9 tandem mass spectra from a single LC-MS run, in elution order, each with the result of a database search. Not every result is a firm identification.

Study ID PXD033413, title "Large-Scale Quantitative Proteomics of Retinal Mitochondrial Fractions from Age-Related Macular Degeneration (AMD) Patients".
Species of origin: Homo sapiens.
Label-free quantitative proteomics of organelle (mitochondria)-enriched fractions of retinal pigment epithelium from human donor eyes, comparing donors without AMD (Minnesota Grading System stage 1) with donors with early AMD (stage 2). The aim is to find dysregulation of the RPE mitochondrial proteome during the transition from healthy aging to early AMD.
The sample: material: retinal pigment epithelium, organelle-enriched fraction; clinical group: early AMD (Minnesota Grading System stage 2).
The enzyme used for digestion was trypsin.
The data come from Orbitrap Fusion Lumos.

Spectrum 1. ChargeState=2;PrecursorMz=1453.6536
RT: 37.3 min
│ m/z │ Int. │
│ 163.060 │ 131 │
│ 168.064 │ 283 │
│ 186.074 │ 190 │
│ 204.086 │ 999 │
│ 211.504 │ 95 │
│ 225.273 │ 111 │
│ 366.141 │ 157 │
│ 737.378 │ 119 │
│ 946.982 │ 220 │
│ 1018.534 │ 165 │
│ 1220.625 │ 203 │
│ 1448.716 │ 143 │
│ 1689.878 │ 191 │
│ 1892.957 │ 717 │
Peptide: unidentified

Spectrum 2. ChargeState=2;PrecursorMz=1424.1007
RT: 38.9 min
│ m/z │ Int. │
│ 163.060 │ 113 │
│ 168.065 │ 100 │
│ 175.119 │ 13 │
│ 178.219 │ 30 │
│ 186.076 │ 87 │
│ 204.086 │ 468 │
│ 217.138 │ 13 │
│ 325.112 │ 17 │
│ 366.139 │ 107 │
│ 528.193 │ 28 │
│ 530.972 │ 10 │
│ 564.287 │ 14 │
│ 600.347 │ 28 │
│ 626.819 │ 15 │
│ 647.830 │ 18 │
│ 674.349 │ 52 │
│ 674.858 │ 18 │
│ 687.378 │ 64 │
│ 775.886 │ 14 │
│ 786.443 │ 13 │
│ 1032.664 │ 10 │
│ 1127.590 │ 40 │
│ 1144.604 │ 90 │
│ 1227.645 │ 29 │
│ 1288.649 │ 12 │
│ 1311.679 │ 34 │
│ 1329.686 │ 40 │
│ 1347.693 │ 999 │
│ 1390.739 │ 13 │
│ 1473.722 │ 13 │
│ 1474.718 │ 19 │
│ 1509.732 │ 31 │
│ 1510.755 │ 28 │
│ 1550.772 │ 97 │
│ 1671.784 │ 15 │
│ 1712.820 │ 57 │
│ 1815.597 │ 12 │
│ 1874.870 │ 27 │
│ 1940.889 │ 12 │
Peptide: IM(ox)N(HexNAc2Hex7Fuc1)VSGGPITR
How sure: high, 90%
PTMs: oxidation on M2 and an N-glycan of composition HexNAc2Hex7Fuc1 on N3 | Formula: C112H191N17O65S | Intensity explained: 36% | Cleavages seen: 4 of 10 | Protein's organism: Homo sapiens
Ion assignments: 168.07 is oxonium HexNAc-2H2O, 175.12 is y1, 186.08 is oxonium HexNAc-H2O, 204.09 is oxonium HexNAc, 366.14 is oxonium HexHexNAc, 528.19 is oxonium Hex2HexNAc, 600.35 is y6, 687.38 is y7, 786.44 is y8, 1509.73 is Y1+Fuc, 1712.82 is Y2+Fuc

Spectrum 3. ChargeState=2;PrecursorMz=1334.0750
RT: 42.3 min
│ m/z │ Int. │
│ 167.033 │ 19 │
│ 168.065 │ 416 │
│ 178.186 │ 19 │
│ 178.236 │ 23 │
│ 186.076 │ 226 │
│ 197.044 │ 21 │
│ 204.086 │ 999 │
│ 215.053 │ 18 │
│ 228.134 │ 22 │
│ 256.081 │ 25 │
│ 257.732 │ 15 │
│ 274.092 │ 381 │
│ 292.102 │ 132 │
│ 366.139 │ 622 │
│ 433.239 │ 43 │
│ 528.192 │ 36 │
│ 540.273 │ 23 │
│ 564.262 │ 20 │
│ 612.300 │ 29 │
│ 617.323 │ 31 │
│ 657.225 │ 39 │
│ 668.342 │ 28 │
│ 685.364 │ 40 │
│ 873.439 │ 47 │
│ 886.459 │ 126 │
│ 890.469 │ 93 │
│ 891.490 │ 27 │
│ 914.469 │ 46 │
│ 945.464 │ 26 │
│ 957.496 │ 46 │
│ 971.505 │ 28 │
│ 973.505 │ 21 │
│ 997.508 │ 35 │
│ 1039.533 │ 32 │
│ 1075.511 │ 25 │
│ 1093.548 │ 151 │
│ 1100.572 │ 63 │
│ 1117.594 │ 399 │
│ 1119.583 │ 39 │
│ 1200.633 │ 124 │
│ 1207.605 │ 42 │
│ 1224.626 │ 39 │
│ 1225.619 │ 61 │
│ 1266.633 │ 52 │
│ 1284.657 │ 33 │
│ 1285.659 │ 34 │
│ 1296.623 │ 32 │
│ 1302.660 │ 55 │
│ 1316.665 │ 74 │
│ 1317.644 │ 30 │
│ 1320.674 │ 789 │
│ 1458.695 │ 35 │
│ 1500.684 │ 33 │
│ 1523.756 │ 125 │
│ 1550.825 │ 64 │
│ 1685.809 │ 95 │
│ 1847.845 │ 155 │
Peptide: VQPFN(HexNAc3Hex4NeuAc1)VTQGK with an M+1 precursor
How sure: high, 90%
PTMs: an N-glycan of composition HexNAc3Hex4NeuAc1 on N5 | Formula: C109H176N18O58 | Intensity explained: 74% | Cleavages seen: 3 of 9 | Protein's organism: Homo sapiens
Ion assignments: 168.07 is oxonium HexNAc-2H2O, 186.08 is oxonium HexNAc-H2O, 204.09 is oxonium HexNAc, 228.13 is b2, 274.09 is oxonium NeuAc-H2O, 292.10 is oxonium NeuAc, 366.14 is oxonium HexHexNAc, 433.24 is y4, 528.19 is oxonium Hex2HexNAc, 668.34 is b6-NH3, 685.36 is b6, 873.44 is y8-NH3, 890.47 is y8, 914.47 is b8, 1117.59 is Y0, 1320.67 is Y1, 1523.76 is Y2, 1685.81 is Y3, 1847.85 is Y4

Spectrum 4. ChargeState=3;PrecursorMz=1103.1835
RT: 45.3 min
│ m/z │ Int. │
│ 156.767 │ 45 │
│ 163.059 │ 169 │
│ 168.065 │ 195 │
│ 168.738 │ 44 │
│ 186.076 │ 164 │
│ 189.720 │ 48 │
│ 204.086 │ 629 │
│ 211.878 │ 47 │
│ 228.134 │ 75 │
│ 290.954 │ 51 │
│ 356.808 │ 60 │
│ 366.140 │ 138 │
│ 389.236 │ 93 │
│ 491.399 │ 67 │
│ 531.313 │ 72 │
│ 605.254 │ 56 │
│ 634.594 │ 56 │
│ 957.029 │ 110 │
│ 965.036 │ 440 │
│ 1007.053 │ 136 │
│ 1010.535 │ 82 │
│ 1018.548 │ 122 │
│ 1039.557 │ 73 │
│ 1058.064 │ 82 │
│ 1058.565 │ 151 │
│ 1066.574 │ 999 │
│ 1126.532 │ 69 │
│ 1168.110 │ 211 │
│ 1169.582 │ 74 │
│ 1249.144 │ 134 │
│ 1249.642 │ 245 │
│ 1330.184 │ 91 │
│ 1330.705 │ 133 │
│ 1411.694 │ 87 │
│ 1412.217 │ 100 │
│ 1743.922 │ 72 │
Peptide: unassigned

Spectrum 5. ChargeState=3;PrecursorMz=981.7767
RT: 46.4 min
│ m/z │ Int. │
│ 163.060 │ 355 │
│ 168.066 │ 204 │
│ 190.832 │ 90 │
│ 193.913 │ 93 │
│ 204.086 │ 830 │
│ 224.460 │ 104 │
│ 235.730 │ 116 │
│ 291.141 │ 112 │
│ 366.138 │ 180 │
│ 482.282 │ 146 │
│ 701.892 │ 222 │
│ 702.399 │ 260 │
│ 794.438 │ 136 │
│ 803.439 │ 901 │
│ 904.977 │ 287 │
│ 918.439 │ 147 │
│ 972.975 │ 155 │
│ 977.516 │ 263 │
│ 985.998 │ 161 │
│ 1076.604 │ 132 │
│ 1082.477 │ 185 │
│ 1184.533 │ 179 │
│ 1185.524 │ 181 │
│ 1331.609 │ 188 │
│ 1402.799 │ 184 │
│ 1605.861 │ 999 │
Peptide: IVN(HexNAc2Hex7)VSSLAHHLGR
How sure: high, 90%
PTMs: an N-glycan of composition HexNAc2Hex7 on N3 | Formula: C119H199N23O62 | Intensity explained: 70% | Cleavages seen: 3 of 12 | Protein's organism: Homo sapiens
Ion assignments: 168.07 is oxonium HexNAc-2H2O, 204.09 is oxonium HexNAc, 366.14 is oxonium HexHexNAc, 482.28 is y4, 701.89 is Y0++, 702.40 is Y0++ M+1, 803.44 is Y1++, 904.98 is Y2++, 977.52 is y9, 986.00 is Y3++, 1076.60 is y10, 1402.80 is Y0, 1605.86 is Y1

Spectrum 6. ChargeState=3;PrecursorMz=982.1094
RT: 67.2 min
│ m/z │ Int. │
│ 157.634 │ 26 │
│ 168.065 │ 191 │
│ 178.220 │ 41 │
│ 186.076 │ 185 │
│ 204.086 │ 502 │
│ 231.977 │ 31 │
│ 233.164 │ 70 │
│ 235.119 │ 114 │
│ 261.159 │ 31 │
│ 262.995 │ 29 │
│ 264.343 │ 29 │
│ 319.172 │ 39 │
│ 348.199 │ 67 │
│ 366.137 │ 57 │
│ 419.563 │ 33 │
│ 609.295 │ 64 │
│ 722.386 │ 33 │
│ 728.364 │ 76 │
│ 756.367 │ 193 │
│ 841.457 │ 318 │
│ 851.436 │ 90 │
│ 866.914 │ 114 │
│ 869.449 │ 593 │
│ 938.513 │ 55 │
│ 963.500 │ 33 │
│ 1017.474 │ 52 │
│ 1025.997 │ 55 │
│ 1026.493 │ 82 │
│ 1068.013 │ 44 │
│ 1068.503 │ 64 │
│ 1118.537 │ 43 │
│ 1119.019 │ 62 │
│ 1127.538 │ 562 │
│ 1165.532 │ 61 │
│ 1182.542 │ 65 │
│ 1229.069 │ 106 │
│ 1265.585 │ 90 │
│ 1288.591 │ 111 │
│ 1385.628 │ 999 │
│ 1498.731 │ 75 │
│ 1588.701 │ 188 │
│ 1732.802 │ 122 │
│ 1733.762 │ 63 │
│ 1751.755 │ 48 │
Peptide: FLSSSPHLPPSSYFN(HexNAc2Hex3)ASGR with an M+1 precursor
How sure: high, 90%
PTMs: an N-glycan of composition HexNAc2Hex3 on N15 | Formula: C127H191N27O53 | Intensity explained: 60% | Cleavages seen: 4 of 18 | Protein's organism: Homo sapiens
Ion assignments: 168.07 is oxonium HexNAc-2H2O, 186.08 is oxonium HexNAc-H2O, 204.09 is oxonium HexNAc, 233.16 is a2, 235.12 is internal-PH, 261.16 is b2, 319.17 is y3, 366.14 is oxonium HexHexNAc, 756.37 is b7, 841.46 is a8, 851.44 is b8-H2O, 866.91 is b16++, 869.45 is b8, 1026.00 is Y0++, 1026.49 is Y0++ M+1, 1127.54 is Y1++, 1165.53 is y11-NH3, 1182.54 is y11, 1229.07 is Y2++, 1732.80 is b16

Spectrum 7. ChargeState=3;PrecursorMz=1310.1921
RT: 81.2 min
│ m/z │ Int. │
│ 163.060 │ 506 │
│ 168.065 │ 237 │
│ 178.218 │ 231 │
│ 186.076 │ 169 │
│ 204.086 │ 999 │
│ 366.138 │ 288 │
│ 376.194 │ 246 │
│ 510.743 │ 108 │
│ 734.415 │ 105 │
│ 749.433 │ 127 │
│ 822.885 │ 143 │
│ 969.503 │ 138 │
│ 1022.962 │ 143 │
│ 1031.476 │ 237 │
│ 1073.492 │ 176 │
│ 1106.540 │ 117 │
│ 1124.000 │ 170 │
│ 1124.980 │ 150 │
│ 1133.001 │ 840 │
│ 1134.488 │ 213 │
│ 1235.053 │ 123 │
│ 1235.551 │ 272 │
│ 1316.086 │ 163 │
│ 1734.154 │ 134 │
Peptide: no confident match

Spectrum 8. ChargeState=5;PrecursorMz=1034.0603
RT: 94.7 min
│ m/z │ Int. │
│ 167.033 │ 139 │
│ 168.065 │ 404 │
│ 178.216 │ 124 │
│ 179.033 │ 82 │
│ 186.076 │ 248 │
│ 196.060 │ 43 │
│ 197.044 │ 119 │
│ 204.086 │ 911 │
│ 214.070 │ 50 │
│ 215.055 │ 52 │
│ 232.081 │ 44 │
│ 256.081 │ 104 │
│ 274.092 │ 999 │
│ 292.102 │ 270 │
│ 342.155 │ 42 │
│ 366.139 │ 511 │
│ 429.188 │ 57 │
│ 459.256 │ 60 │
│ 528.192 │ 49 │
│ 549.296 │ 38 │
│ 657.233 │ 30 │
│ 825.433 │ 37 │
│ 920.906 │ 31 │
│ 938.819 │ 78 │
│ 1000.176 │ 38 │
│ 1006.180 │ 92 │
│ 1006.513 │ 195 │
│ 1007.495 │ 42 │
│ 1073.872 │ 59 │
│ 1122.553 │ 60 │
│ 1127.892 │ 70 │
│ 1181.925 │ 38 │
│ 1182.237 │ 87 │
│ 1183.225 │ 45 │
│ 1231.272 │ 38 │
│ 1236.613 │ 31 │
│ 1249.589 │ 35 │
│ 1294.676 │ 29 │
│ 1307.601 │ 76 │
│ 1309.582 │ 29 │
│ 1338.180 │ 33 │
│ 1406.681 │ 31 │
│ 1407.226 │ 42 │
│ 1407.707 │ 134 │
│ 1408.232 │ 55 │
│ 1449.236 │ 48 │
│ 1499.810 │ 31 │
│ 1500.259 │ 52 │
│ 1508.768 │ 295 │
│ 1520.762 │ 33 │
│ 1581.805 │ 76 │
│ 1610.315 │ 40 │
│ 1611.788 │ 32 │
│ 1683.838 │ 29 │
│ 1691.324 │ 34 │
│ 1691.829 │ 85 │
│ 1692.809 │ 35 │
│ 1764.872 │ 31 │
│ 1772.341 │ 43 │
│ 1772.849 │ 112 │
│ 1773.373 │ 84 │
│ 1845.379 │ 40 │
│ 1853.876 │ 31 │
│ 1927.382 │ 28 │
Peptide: FGHSPLVN(HexNAc4Hex5Fuc1NeuAc2)LTGGLSHASDVVLYHQHK with an M+2 precursor
How sure: high, 90%
PTMs: an N-glycan of composition HexNAc4Hex5Fuc1NeuAc2 on N8 | Formula: C217H339N43O101 | Intensity explained: 70% | Cleavages seen: 5 of 25 | Protein's organism: Homo sapiens
Ion assignments: 168.07 is oxonium HexNAc-2H2O, 186.08 is oxonium HexNAc-H2O, 204.09 is oxonium HexNAc, 274.09 is oxonium NeuAc-H2O, 292.10 is oxonium NeuAc, 342.16 is b3, 366.14 is oxonium HexHexNAc, 429.19 is b4, 528.19 is oxonium Hex2HexNAc, 549.30 is y4, 657.23 is oxonium HexHexNAcNeuAc, 825.43 is y6, 1006.18 is Y1+++, 1006.51 is Y1+++ M+1, 1073.87 is Y2+++, 1122.55 is Y2+Fuc+++, 1127.89 is Y3+++, 1407.23 is Y0++, 1508.77 is Y1++, 1520.76 is y13, 1581.81 is Y1+Fuc++, 1610.32 is Y2++, 1691.32 is Y3++, 1691.83 is Y3++ M+1, 1772.34 is Y4++, 1772.85 is b18-H2O

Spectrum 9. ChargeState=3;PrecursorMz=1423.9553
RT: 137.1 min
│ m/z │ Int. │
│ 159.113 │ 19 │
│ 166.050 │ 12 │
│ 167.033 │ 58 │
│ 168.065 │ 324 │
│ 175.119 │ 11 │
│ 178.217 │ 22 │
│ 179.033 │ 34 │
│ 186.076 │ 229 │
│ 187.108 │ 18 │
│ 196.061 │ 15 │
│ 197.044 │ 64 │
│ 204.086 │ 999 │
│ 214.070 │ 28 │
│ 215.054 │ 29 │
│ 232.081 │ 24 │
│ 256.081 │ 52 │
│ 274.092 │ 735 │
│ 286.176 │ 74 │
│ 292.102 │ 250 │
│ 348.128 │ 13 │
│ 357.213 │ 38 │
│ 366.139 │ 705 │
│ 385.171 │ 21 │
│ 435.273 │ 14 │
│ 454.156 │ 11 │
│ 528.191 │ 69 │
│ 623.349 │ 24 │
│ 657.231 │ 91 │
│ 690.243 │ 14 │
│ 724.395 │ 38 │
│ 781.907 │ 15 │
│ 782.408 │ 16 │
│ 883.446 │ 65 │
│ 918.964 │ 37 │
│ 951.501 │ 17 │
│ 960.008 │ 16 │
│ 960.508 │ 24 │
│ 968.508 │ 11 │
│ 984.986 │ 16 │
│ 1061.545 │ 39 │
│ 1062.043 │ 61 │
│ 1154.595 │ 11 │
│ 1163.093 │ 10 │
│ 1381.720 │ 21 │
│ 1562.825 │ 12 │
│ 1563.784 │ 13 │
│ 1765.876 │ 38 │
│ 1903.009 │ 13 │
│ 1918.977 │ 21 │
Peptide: SVVAPATDGGLNLTSTFLR carrying about 2351 Da of N-glycan of unsettled composition
How sure: high, 90%
Ion assignments: 159.11 is a2, 168.07 is oxonium HexNAc-2H2O, 175.12 is y1, 186.08 is oxonium HexNAc-H2O, 187.11 is b2, 204.09 is oxonium HexNAc, 274.09 is oxonium NeuAc-H2O, 286.18 is b3, 292.10 is oxonium NeuAc, 357.21 is b4, 366.14 is oxonium HexHexNAc, 385.17 is internal-PATD, 435.27 is y3, 528.19 is oxonium Hex2HexNAc, 623.35 is y5, 657.23 is oxonium HexHexNAcNeuAc, 724.40 is y6, 781.91 is y15++, 782.41 is y15++ M+1, 960.01 is Y0++, 960.51 is Y0++ M+1, 968.51 is b11, 1061.55 is Y1++, 1062.04 is Y1++ M+1, 1163.09 is Y2++, 1562.83 is y15